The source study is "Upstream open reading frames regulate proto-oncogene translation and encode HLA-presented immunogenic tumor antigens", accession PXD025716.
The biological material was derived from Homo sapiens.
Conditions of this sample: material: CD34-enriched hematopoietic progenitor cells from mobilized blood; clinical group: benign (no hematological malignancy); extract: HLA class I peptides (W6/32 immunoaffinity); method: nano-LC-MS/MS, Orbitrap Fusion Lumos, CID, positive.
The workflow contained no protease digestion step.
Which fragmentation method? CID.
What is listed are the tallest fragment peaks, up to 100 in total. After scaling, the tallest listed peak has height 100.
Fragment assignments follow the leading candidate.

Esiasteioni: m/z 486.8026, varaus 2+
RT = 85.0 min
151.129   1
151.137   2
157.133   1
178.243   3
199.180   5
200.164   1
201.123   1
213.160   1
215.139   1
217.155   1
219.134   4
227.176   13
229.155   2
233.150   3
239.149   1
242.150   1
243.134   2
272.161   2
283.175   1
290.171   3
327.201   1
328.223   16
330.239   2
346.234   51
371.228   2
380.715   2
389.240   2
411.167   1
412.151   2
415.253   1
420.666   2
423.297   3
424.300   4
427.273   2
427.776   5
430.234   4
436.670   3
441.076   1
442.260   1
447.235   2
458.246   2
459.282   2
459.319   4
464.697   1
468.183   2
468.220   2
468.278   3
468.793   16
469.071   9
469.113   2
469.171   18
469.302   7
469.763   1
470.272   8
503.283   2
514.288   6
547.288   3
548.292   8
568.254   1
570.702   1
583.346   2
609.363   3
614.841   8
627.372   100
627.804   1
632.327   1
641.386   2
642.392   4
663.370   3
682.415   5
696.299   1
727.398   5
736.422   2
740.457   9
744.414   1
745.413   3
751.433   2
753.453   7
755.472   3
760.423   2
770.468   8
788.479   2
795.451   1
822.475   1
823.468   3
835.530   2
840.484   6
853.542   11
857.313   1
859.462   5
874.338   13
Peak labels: 627.372 -> b6, 346.234 -> y3, 328.223 -> y3-H2O, 227.176 -> internal LI, 853.542 -> b8, 740.457 -> b7, 770.468 -> y7-H2O, 469.302 -> internal ELII, 514.288 -> b5, 199.180 -> internal LI-CO, 459.319 -> y4, 233.150 -> y2, 609.363 -> b6-H2O, 272.161 -> b3, 788.479 -> y7, 243.134 -> internal EL, 835.530 -> b8-H2O, 157.133 -> a2, 215.139 -> y2-H2O, 201.123 -> internal LS
Best candidate: ALSELIILT - high
Molecular formula: C45H81N9O14
Precursor error: +0.4 ppm
Cleavages seen: 6 of 8
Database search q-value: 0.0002